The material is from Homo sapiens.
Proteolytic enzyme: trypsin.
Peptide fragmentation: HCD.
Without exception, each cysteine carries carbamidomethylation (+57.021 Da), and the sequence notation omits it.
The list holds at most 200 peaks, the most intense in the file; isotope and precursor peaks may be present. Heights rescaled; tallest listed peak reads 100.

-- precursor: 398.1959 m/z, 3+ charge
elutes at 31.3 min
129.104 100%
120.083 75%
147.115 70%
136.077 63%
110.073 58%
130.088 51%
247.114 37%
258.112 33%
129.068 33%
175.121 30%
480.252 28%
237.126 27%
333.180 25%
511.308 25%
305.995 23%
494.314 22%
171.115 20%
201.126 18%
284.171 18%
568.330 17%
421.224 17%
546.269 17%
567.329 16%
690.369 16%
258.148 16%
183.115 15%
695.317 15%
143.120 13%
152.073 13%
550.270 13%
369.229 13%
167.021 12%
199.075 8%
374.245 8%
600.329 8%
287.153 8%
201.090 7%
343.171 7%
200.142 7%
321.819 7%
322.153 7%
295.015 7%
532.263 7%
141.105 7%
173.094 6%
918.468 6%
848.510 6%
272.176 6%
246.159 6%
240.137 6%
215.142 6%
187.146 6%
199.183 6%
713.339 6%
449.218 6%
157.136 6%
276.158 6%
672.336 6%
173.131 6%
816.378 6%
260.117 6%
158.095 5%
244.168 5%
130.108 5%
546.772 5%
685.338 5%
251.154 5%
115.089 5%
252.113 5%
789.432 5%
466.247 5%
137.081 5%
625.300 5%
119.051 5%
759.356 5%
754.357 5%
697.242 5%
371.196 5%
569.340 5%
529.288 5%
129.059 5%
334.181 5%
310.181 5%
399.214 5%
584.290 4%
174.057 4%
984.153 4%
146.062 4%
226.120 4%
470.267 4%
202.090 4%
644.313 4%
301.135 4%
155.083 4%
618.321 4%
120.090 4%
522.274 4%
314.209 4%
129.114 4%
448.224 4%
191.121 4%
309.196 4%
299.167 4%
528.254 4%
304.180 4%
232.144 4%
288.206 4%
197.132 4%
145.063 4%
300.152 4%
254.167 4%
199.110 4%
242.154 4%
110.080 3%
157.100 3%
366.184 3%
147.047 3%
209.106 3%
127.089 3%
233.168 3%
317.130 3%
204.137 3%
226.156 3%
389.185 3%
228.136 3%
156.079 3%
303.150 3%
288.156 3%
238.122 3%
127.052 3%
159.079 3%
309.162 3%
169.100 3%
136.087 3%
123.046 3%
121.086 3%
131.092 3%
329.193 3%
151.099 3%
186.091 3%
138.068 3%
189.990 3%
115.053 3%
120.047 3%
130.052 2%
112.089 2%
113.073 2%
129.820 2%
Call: TYREYFGEK
Reliability: very strong, 99%
Mods: none
Chemical formula: C55H77N13O17
Calculated monoisotopic mass: 1191.5560 Da
Precursor error: +8.2 ppm
Share of listed intensity explained: 42%
Source protein: Large ribosomal subunit protein mL38 (MRPL38, Q96DV4)
Residues: 73-81
Observed mass: 1191.566 Da
Order not fixed by the main ion series: Y2-R3
Identified fragments:
112.089  immonium R-NH3
120.083  immonium F
121.086  immonium F iso1
129.104  y1-H2O
129.114  immonium R
130.088  y1-NH3
131.092  y1-NH3 iso1
136.077  immonium Y
137.081  immonium Y iso1
147.115  y1
237.126  a2
247.114  b2-H2O
258.148  y2-H2O
276.158  y2
333.180  y3
334.181  y3 iso1
421.224  b3
449.218  internal YRE
480.252  y4
522.274  a4
532.263  b4-H2O
546.269  y8++
546.772  y8++ iso1
550.270  b4
625.300  y5-H2O
685.338  a5
695.317  b5-H2O
713.339  b5
754.357  y6-H2O